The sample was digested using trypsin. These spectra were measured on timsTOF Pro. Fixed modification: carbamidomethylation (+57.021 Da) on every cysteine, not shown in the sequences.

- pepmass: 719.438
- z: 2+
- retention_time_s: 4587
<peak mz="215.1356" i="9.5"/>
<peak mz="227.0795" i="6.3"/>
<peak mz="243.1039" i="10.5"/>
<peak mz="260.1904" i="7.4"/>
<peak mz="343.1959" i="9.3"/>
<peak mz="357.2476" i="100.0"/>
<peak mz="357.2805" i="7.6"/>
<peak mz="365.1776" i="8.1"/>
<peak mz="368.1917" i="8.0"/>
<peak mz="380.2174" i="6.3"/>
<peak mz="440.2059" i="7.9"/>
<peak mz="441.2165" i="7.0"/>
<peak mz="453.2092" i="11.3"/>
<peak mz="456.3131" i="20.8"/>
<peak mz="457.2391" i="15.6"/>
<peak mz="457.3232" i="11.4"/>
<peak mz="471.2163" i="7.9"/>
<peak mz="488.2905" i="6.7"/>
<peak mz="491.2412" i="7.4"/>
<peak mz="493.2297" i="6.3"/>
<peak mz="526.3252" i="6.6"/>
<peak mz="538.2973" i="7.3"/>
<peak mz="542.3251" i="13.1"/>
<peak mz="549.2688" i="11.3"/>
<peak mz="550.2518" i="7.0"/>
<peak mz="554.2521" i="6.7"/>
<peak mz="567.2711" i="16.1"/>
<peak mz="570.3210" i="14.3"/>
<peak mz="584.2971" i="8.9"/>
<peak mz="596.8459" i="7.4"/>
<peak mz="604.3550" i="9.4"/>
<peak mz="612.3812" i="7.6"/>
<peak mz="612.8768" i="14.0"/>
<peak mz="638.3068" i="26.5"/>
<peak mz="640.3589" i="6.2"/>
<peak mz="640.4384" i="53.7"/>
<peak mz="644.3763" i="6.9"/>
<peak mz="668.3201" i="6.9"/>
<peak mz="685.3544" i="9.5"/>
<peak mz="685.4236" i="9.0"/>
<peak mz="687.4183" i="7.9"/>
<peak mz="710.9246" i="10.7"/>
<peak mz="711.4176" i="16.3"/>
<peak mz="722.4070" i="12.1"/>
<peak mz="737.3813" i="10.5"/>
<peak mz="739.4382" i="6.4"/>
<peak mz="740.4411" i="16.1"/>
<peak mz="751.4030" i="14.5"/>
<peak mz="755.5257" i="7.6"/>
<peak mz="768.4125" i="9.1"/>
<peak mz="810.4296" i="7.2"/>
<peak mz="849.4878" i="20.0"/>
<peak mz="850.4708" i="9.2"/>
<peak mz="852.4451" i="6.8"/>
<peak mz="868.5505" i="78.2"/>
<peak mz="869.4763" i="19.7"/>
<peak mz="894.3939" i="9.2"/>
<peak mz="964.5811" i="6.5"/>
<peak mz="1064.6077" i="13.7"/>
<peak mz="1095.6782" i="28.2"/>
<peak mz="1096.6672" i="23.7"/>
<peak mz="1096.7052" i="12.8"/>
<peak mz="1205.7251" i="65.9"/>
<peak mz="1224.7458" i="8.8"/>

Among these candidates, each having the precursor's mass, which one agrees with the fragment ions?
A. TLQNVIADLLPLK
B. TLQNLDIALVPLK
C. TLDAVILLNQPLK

Answer: B (TLQNLDIALVPLK). b and y ions that find a matching peak: 7 for A, 12 for B and 3 for C.

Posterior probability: 0.99
Peaks accounted for: {"357.25": "y(3)", "868.55": "y(8)", "1205.73": "y(11)-H2O", "640.44": "y(6)", "1095.68": "y(10)", "456.31": "y(4)", "869.48": "b(8)", "457.24": "b(4)", "570.32": "b(5)", "1064.61": "b(10)-NH3", "542.33": "a(5)", "710.92": "precursor-NH3 2+", "215.14": "b(2)", "685.35": "b(6)", "343.20": "b(3)", "440.21": "b(4)-NH3", "471.22": "int QNLD", "612.38": "y(11) 2+", "668.32": "b(6)-NH3", "852.45": "b(8)-NH3"}